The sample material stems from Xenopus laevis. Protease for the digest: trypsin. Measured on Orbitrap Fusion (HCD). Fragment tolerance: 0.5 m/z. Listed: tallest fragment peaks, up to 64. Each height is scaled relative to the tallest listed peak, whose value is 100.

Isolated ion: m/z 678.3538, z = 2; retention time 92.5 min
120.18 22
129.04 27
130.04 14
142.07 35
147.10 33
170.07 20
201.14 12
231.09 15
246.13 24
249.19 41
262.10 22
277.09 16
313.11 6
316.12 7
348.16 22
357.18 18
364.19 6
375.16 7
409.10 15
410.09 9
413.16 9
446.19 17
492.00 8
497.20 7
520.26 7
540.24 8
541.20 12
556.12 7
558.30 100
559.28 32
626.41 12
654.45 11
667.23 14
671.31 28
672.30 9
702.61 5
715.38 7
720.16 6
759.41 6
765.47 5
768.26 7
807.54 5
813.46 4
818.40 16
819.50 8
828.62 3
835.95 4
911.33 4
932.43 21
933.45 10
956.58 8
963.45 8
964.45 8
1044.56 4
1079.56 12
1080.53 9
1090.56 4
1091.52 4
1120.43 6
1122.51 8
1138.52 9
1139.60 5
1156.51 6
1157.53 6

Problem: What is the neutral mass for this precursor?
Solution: The expression (m/z − 1.00728) × 2 evaluates to 1354.693 Da.

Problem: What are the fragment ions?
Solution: 120.18 (Imm-F), 129.04 (y1-H2O+), 147.10 (y1+), 249.19 (a2+), 277.09 (b2+), 348.16 (y3+), 520.26 (b4-H2O+), 541.20 (y5-NH3+), 558.30 (y5+), 559.28 (y5+ M+1), 654.45 (y6-NH3+), 667.23 (b5-H2O+), 671.31 (y6+), 672.30 (y6+ M+1), 818.40 (y7+), 819.50 (y7+ M+1), 932.43 (y8+), 933.45 (y8+ M+1), 1079.56 (y9+), 1080.53 (y9+ M+1)

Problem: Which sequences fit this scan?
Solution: EFFNFLPLSNK
Reliability: secure, 99%
Alternative assignments: none

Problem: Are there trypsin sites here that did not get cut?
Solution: None present.

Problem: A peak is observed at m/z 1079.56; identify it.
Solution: m/z 1079.56 is due to y9+, that is, the last 9 residues (FNFLPLSNK), charge 1+.